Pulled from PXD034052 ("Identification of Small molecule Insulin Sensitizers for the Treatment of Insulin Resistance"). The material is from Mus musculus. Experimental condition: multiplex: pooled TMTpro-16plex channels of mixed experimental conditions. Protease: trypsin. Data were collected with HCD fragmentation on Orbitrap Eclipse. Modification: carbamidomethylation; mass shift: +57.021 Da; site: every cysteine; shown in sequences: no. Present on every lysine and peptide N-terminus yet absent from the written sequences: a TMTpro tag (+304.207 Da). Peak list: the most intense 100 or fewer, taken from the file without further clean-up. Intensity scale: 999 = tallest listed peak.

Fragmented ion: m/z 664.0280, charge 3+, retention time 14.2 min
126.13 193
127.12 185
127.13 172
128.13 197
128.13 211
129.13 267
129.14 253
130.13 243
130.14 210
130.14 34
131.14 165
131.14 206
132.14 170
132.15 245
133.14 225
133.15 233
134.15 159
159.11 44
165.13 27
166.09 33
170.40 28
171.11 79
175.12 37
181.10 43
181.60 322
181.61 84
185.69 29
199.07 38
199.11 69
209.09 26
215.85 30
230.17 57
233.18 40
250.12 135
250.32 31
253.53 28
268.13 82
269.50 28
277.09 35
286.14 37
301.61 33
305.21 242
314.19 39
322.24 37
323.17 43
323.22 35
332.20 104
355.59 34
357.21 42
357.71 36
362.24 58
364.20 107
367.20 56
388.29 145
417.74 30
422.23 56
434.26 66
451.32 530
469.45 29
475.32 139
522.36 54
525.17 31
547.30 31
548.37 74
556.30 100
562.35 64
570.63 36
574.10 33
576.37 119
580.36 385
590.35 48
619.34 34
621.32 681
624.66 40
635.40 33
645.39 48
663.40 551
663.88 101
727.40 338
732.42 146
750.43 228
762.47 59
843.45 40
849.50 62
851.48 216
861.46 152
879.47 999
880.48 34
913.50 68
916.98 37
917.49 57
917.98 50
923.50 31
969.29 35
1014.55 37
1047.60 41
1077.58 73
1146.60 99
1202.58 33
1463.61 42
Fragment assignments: 126.13 (reporter) | 127.12 (reporter) | 127.13 (reporter) | 128.13 (reporter) | 128.13 (reporter) | 129.13 (reporter) | 129.14 (reporter) | 130.13 (reporter) | 130.14 (reporter) | 130.14 (reporter) | 131.14 (reporter) | 131.14 (reporter) | 132.14 (reporter) | 132.15 (reporter) | 133.14 (reporter) | 133.15 (reporter) | 134.15 (reporter) | 171.11 (int. PT-CO) | 181.10 (int. PT-H2O) | 199.11 (int. PT) | 268.13 (int. PTS-H2O) | 277.09 (int. M(+15.99)E) | 286.14 (int. PTS) | 305.21 (intact tag) | 332.20 (y3-CH4SO^2) | 362.24 (b1) | 364.20 (y3^2) | 451.32 (y1) | 475.32 (b2) | 547.30 (y7-H2O^2) | 548.37 (a3) | 556.30 (y7^2) | 562.35 (y2-H2O) | 576.37 (b3) | 580.36 (y2) | 645.39 (b4-H2O) | 663.40 (y3-CH4SO) | 727.40 (y3) | 732.42 (b5-H2O) | 750.43 (b5) | 762.47 (y4-CH4SO) | 849.50 (y5-CH4SO) | 851.48 (a6) | 861.46 (b6-H2O) | 879.47 (b6) | 880.48 (b6 13C) | 913.50 (y5) | 1014.55 (y6) | 1047.60 (y7-CH4SO) | 1077.58 (b8) | 1146.60 (b9-H2O)
Assignment: GLTSSEPTSVM(+15.99)EK - 0.99
Elemental formula: C72[13C]14H146N16[15N]4O30S | Theoretical neutral mass: 1989.0586 Da | Error: +1.8 ppm | Intensity explained: 74%